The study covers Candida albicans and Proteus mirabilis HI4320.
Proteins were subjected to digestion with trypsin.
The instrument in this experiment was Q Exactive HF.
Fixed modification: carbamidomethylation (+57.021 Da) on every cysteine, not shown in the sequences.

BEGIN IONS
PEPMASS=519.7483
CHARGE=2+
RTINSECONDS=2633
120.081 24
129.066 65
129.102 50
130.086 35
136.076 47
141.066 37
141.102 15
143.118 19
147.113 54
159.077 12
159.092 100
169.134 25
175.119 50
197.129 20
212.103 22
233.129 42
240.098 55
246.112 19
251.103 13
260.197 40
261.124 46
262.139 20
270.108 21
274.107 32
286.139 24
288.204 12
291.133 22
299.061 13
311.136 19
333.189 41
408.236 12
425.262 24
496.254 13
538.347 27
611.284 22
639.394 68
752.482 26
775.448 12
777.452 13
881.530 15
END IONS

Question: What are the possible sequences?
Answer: EQAVDYWK
Estimated confidence: 99%

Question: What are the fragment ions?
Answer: 159.092 -> imm W, 240.098 -> b2-H2O, 147.113 -> y1, 129.102 -> y1-H2O, 136.076 -> imm Y, 333.189 -> y2, 130.086 -> y1-NH3, 286.139 -> internal AVD, 611.284 -> y4, 311.136 -> b3-H2O, 496.254 -> y3
Further peaks fit a co-eluting peptide: GTEITLHLR, charge 2, m/z 520.30; its peaks: 159.077 -> b2, 175.119 -> y1, 288.204 -> y2, 425.262 -> y3, 538.347 -> y4, 639.394 -> y5, 752.482 -> y6